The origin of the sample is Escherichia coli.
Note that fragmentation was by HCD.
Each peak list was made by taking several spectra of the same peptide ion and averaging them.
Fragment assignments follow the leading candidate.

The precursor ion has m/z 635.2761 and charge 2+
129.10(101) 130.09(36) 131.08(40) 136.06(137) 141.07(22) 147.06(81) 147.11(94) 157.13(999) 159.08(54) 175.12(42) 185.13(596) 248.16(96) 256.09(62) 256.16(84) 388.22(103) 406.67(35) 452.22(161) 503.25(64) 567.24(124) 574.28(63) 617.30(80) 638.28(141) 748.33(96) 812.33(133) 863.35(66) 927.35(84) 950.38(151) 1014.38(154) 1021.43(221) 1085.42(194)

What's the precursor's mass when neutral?
Take the m/z, subtract 1.00728, multiply what remains by 2, and you get 1268.538 Da.

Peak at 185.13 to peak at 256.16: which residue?
Measured gap 71.03 versus residue mass 71.04: a match to alanine (A).

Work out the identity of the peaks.
147.11 -> y(1) +K, 248.16 -> y(2) +T, 452.22 -> y(4) +GM(+15.99), 567.24 -> y(5) +D, 638.28 -> y(6) +A, 812.33 -> y(7) +C(+71.04), 406.67 -> y(7)^2, 927.35 -> y(8) +D, 1014.38 -> y(9) +S, 1085.42 -> y(10) +A, 185.13 -> b(2) +AI, 256.16 -> b(3) +A, 129.10 -> y(1)-H2O, 130.09 -> y(1)-NH3, 388.22 -> y(4)-CH4SO, 503.25 -> y(5)-CH4SO, 574.28 -> y(6)-CH4SO, 748.33 -> y(7)-CH4SO, 863.35 -> y(8)-CH4SO, 950.38 -> y(9)-CH4SO, 1021.43 -> y(10)-CH4SO, 157.13 -> a(2), 131.08 -> internal AS-CO, 141.07 -> internal AS-H2O, 159.08 -> internal AS

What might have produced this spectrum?
AIASDC(+71.04)ADGM(+15.99)TK (prob. 99%)

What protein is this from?
Dihydrolipoyl dehydrogenase (lpdA, P0A9P0), residues 387 to 398.